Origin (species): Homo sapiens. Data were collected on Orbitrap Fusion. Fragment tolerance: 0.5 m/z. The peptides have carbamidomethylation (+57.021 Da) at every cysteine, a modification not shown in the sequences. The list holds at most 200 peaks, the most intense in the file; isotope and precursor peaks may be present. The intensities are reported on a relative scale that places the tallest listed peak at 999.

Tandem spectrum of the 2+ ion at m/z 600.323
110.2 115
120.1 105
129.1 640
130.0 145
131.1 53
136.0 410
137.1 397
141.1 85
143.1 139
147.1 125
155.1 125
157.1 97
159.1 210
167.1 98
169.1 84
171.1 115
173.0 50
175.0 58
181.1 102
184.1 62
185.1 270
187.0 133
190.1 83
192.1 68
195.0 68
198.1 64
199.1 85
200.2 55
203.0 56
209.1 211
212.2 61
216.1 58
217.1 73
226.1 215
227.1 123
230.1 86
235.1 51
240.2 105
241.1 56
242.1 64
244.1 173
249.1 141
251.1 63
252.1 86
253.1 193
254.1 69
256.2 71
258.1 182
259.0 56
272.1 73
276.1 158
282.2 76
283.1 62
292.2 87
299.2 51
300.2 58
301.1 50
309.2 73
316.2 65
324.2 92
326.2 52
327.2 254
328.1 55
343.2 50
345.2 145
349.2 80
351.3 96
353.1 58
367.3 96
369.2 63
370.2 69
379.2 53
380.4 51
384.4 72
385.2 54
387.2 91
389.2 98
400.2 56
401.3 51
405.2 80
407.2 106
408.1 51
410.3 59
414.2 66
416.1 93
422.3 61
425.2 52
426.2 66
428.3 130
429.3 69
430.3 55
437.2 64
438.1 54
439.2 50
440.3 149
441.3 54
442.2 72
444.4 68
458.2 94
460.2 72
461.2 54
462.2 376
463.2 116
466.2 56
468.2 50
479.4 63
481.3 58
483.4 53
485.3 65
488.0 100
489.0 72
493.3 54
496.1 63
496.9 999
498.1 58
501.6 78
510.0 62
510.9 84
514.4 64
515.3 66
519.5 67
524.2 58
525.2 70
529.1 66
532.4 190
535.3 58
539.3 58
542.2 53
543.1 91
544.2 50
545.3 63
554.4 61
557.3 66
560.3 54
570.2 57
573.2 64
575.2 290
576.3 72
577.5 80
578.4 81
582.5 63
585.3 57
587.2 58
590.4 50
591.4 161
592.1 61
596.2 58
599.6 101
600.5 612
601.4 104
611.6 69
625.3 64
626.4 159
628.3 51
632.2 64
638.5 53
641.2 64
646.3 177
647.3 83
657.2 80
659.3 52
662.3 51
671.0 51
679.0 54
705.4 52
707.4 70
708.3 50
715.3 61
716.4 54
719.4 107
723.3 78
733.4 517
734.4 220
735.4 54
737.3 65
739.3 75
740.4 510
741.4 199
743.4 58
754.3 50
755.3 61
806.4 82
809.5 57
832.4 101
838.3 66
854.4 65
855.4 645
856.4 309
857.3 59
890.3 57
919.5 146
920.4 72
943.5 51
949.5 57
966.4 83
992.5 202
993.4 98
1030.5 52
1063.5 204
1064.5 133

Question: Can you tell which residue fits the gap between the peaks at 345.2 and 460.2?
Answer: The distance between the peaks is 115.0, which fits the residue mass of aspartate (D), 115.0.

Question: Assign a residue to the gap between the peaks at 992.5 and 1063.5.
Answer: The observed gap, 71.0, agrees with the residue mass of alanine (A), 71.0.

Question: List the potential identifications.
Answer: K(+8.01)AHDNWLAAR(+10.01)
Confidence: very strong

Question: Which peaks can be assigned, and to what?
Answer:
* 159.1 = imm W
* 167.1 = y1-18
* 185.1 = y1
* 190.1 = b2-18
* 256.2 = y2
* 309.2 = y3-18
* 327.2 = y3 or b3-18
* 345.2 = b3
* 422.3 = y4-18
* 440.3 = y4
* 441.3 = y4 iso1
* 442.2 = b4-18
* 460.2 = b4
* 496.9 = y8^2
* 532.4 = y9^2
* 591.4 = parent-18^2
* 626.4 = y5
* 740.4 = y6
* 741.4 = y6 iso1
* 855.4 = y7
* 856.4 = y7 iso1
* 992.5 = y8
* 993.4 = y8 iso1
* 1063.5 = y9
* 1064.5 = y9 iso1

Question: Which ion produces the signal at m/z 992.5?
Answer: The ion observed at m/z 992.5 is y8. It represents the last 8 residues (HDNWLAAR), charge 1+.